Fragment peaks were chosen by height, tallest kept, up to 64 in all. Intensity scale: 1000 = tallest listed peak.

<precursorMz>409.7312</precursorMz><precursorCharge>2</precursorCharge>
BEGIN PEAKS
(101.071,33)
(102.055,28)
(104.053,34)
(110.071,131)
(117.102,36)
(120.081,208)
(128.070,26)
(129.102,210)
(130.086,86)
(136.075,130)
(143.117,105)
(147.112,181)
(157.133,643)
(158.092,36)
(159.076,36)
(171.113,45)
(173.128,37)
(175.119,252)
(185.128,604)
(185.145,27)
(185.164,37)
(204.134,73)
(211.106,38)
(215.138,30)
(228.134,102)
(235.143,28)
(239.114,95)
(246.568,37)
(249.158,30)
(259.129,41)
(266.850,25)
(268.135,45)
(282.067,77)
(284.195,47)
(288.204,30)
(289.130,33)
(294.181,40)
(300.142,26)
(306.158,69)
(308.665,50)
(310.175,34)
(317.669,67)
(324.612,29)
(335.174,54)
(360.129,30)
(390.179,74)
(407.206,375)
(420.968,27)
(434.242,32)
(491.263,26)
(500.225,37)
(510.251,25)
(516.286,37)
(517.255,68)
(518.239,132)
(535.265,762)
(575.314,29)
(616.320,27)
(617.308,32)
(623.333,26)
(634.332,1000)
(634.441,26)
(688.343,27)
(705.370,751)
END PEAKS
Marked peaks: Q immonium = 101.071, M immonium = 104.053, internal-AV-CO = 143.117, a2 = 157.133, y1-NH3 = 158.092, internal-AV = 171.113, y1 = 175.119, b2 = 185.128, internal-VQ = 228.134, y4-H2O++ = 259.129, y4++ = 268.135, b3 = 284.195, y2-NH3 = 289.130, y2 = 306.158, y5-H2O++ = 308.665, y5++ = 317.669, y3-NH3 = 390.179, y3 = 407.206, y4-H2O = 517.255, y4-NH3 = 518.239, y4 = 535.265, y5-H2O = 616.320, y5-NH3 = 617.308, y5 = 634.332, y6-NH3 = 688.343, y6 = 705.370
Suggested sequence: LAVQTMR
Assignment confidence: high
PTMs: none; Monoisotopic mass: 817.4480 Da; Mass error: -0.2 ppm; Intensity explained: 72%; Precursor neutral mass: 817.448 Da

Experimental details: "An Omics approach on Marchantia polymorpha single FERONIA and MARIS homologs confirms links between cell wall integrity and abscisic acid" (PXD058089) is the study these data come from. organism=Marchantia polymorpha. Conditions of this sample: run type: fraction series; material: thallus with rhizoids; pooled conditions: Tak-1, Tak-2, Mpfer-1, Mpmri-1; extract: strong cation exchange fractionation; fraction: SCX fraction 7. The peptides come from proteins digested with trypsin. Run on Q Exactive Plus, fragmented with HCD.